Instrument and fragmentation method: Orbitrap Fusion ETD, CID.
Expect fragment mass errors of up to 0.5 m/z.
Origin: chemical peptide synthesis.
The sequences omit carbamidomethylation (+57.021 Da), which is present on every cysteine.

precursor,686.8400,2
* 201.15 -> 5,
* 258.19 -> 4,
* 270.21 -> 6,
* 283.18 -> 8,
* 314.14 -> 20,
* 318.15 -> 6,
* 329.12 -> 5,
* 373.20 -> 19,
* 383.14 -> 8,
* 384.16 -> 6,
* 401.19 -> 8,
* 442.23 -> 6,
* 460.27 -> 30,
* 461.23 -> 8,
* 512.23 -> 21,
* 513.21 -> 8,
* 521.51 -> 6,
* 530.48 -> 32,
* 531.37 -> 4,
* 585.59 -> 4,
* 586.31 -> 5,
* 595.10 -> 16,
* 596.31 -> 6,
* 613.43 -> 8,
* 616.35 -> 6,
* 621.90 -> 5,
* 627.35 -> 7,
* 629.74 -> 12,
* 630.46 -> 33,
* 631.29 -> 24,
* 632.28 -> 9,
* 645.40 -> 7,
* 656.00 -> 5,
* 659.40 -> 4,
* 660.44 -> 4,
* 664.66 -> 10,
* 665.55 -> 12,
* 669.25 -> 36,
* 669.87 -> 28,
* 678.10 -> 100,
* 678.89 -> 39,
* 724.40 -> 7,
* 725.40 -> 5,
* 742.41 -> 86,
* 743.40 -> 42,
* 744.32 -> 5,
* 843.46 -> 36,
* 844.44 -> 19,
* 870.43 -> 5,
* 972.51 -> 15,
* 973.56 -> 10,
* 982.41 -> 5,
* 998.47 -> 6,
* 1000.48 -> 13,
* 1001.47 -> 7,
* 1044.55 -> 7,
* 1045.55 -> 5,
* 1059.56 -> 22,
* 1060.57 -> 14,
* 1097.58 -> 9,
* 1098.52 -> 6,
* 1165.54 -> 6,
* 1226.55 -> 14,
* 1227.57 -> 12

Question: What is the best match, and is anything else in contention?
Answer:
1. [Acetyl]-AAESETPGKSPEK, probability 90%

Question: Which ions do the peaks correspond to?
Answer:
m/z 678.10: precursor-H2O++
m/z 742.41: y7
m/z 743.40: y7 M+1
m/z 843.46: y8
m/z 630.46: y12++
m/z 530.48: y10++
m/z 460.27: y4
m/z 631.29: b6
m/z 1059.56: y10
m/z 512.23: b5-H2O
m/z 314.14: b3
m/z 373.20: y3
m/z 844.44: y8 M+1
m/z 595.10: y11++
m/z 972.51: y9
m/z 1060.57: y10 M+1
m/z 1226.55: b12
m/z 1000.48: b10
m/z 1227.57: b12 M+1
m/z 973.56: y9 M+1
m/z 632.28: b6 M+1
m/z 1097.58: b11
m/z 383.14: b4-H2O
m/z 401.19: b4
m/z 461.23: y4 M+1
m/z 724.40: y7-H2O
m/z 627.35: y6-H2O
m/z 1001.47: b10 M+1
m/z 645.40: y6
m/z 442.23: y4-H2O
m/z 1098.52: b11 M+1
m/z 982.41: b10-H2O
m/z 258.19: y2-H2O

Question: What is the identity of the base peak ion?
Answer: The ion precursor-H2O++ gives the peak at m/z 678.10; it corresponds to the whole peptide after loss of water.